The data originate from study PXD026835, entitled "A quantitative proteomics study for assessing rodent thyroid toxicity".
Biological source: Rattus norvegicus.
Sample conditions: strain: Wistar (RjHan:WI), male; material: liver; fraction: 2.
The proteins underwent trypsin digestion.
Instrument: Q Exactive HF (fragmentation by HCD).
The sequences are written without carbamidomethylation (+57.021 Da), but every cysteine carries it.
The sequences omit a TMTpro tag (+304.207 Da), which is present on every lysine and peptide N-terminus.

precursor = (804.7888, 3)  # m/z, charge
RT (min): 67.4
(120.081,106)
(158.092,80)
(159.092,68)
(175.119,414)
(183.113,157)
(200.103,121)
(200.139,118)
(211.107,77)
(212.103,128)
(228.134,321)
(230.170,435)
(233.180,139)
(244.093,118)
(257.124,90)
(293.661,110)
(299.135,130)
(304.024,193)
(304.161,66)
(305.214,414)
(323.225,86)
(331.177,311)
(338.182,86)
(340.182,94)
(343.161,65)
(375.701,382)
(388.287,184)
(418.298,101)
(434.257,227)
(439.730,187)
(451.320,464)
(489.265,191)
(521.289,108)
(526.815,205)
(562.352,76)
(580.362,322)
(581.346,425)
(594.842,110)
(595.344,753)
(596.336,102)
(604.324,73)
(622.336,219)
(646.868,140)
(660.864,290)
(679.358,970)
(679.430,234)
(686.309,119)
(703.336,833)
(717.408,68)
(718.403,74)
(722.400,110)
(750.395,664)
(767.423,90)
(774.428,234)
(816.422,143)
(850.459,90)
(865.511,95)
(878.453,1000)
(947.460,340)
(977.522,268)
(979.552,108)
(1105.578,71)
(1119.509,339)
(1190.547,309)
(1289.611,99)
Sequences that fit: {"KEGEHMINWVEK": "firm, 98%"}
PTMs: only the fixed ones | Formula: C90[13C]21H177N21[15N]6O29S | Calculated monoisotopic mass: 2411.3453 Da | Precursor error: -0.3 ppm | Explained intensity: 23% | Bonds covered: 8 of 11 | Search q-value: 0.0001 | Neutral mass: 2411.345 Da | Stretches of unproven order: K1-E4
Peak labels:
ion	m/z
W immonium	159.092
tag ion	305.214
y1	451.320
b4++	526.815
y2-H2O	562.352
y2	580.362
b5++	595.344
b6++	660.864
y3	679.430
b7++	717.408
b8++	774.428
y4	865.511
y5	979.552